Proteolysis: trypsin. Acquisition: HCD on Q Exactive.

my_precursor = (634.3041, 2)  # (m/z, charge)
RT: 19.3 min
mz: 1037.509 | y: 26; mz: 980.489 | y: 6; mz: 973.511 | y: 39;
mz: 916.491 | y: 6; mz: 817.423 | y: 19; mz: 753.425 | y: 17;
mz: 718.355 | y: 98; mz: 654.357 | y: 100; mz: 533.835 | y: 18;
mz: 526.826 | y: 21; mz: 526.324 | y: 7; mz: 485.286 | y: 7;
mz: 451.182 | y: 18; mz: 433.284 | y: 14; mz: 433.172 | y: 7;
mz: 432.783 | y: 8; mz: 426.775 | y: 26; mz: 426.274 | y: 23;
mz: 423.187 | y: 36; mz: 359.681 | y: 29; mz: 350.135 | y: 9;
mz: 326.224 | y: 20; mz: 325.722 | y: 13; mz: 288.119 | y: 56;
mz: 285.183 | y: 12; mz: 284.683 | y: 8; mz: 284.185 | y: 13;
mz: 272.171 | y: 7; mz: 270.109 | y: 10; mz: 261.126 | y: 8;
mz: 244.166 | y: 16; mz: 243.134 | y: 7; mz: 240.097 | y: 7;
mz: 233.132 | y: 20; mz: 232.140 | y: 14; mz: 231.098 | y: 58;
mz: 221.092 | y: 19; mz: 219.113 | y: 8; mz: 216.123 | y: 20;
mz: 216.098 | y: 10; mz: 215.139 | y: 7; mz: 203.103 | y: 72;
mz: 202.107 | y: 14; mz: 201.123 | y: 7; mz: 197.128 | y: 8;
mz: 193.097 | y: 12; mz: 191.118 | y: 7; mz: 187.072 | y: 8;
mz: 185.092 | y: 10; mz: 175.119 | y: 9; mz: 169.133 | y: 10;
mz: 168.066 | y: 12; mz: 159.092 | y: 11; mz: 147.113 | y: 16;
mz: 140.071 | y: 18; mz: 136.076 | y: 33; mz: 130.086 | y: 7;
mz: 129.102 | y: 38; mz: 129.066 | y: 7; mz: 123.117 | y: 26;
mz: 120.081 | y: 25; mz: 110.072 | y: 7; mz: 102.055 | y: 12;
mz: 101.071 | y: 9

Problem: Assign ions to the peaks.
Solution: imm. E = 102.055; imm. Y = 136.076; y1 = 175.119; a2 = 203.103; b2 = 231.098; y2 = 232.140; b3-H2O = 270.109; b3 = 288.119; internal EGY = 350.135; y6++ = 359.681; a4 = 423.187; b4-H2O = 433.172; b4 = 451.182; y6-CH4SO = 654.357; y6 = 718.355; y7-CH4SO = 753.425; y7 = 817.423; y8-CH4SO = 916.491; y9-CH4SO = 973.511; y8 = 980.489; y9 = 1037.509

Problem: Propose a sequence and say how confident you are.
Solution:
#1 TEGYVPM[+15.9949]LEGR [99%]

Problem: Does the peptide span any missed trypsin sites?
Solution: Missed cleavages: none.